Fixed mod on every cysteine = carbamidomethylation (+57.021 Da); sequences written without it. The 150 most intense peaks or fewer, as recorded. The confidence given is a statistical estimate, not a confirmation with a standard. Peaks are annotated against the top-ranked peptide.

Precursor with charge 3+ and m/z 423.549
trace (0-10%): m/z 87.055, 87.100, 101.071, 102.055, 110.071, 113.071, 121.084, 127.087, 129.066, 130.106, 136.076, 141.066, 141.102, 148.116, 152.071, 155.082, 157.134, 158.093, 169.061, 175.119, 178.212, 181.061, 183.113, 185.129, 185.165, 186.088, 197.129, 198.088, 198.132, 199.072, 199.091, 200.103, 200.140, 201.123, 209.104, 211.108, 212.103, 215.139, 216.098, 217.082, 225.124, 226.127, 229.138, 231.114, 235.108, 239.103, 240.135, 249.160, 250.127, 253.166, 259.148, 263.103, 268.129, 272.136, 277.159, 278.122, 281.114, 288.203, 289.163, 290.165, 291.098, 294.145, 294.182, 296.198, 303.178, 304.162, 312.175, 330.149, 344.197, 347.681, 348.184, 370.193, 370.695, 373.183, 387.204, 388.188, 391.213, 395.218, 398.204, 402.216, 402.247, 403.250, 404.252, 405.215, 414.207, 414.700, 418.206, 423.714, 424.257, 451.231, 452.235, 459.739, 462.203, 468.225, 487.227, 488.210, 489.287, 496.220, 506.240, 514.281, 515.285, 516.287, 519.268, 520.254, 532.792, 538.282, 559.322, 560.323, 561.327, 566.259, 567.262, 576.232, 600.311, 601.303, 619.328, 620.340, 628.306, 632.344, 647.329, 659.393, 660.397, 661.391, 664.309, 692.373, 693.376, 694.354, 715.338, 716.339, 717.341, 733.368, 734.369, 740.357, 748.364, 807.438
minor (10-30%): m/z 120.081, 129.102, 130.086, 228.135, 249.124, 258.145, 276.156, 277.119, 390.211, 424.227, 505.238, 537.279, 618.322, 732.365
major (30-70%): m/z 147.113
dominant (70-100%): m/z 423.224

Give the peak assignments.
147.11 y1, 276.16 y2, 537.28 y4, 390.21 y6 2+, 618.32 b5, 732.37 b6, 129.10 y1-H2O, 130.09 y1-NH3, 258.15 y2-H2O, 405.22 y3-H2O, 519.27 y4-H2O, 520.25 y4-NH3, 600.31 b5-H2O, 601.30 b5-NH3, 715.34 b6-NH3, 414.70 b7-H2O 2+, 249.12 FE-CO internal, 277.12 FE internal, 87.06 imm(N), 102.06 imm(E), 120.08 imm(F), 121.08 imm(F) M+1, 130.11 y1-H2O M+1, 148.12 y1 M+1, 250.13 FE-CO internal M+1, 259.15 y2-H2O M+1, 277.16 y2 M+1, 278.12 FE internal M+1, 538.28 y4 M+1, 619.33 b5 M+1, 620.34 b5 M+2, 716.34 b6-NH3 M+1, 717.34 b6-NH3 M+2, 733.37 b6 M+1, 734.37 b6 M+2

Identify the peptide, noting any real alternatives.
(+42.01)-FNVSKNNFEK
Confidence: 0.95
Other contenders: none

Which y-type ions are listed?
y1, y2, y4 and y6.